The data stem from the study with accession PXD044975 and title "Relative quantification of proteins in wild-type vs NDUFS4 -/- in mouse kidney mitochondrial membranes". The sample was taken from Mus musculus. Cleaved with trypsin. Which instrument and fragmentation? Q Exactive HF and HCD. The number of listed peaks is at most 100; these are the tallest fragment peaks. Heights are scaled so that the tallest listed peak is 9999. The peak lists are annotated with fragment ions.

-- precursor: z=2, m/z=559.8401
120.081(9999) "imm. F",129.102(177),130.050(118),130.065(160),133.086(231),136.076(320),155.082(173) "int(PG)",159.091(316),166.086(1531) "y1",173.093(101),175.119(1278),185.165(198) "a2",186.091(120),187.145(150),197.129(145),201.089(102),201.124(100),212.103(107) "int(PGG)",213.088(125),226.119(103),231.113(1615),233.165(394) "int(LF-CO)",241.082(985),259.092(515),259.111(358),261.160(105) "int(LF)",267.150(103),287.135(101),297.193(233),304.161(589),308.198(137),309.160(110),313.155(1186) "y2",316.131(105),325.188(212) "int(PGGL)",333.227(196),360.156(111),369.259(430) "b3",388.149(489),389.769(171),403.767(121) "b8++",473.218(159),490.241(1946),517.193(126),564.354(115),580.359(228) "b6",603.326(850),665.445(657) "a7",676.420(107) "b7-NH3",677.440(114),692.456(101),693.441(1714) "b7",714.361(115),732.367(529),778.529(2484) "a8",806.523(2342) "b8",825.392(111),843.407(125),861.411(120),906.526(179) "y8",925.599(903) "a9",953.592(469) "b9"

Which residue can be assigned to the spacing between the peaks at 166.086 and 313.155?
With a residue mass of 147.068, phenylalanine (F) matches the gap of 147.069.

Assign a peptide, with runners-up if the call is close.
VLRPGGLLFF, probability 99%